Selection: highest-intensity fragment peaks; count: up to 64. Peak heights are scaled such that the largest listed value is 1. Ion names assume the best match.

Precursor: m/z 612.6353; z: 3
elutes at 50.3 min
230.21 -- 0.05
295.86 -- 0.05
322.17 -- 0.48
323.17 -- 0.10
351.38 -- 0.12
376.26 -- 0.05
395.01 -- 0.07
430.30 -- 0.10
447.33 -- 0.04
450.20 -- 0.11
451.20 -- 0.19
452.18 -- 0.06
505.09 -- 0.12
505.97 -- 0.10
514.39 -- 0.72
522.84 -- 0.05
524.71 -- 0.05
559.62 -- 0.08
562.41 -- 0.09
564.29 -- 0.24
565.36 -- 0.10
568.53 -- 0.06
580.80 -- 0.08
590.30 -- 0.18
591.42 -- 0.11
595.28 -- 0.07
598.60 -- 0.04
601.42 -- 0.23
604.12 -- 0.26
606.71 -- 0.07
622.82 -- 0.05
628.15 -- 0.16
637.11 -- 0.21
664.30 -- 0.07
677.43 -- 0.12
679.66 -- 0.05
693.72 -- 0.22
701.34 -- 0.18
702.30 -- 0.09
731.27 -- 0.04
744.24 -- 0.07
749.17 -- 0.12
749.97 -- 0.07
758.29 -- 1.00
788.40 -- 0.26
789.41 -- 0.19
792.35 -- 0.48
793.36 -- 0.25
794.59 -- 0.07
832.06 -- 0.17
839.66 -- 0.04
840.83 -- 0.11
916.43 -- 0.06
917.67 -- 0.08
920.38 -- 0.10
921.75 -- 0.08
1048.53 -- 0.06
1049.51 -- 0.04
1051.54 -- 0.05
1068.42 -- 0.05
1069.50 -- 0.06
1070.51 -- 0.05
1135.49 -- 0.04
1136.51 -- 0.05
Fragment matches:
322.17: y2
351.38: y5^2+
430.30: b2
450.20: y7-NH3^2+ or y7-H2O^2+
451.20: y3
452.18: y3 isotope
522.84: y8^2+
524.71: b7^2+
564.29: y4
565.36: y4 isotope
590.30: b3
637.11: b9^2+
677.43: b4
693.72: b10^2+
701.34: y5
702.30: y5 isotope
758.29: b11^2+
788.40: y6
792.35: b5
793.36: b5 isotope
916.43: y7
920.38: b6
1048.53: b7
1049.51: b7 isotope
1135.49: b8
Peptide matches:
1) [TMT6plex]-SLC[Carbamidomethyl]SDQQSHLEFR	near certain
Modified residues: a TMT 6/10/11-plex tag on the N-terminus and carbamidomethylation on C3
Calculated monoisotopic mass: 1834.8835 Da
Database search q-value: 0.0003
From protein: Vitamin K-dependent protein S (PROS1, P07225)
Position in protein: 566-578
Species: Homo sapiens
Observed mass: 1834.884 Da

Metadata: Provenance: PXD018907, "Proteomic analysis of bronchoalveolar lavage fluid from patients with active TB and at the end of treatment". Organism of origin: Homo sapiens. Recorded for this sample: material: bronchoalveolar lavage fluid supernatant; mixed groups: active TB pretreatment and end of treatment in one TMT set; extract: albumin and IgG depleted, C18 StageTip fractionated peptides; fraction: fraction 3. The peptides result from digestion with trypsin. Fragmentation: CID; instrument: Orbitrap Fusion Lumos. Fragment m/z values are accurate only to about 0.5.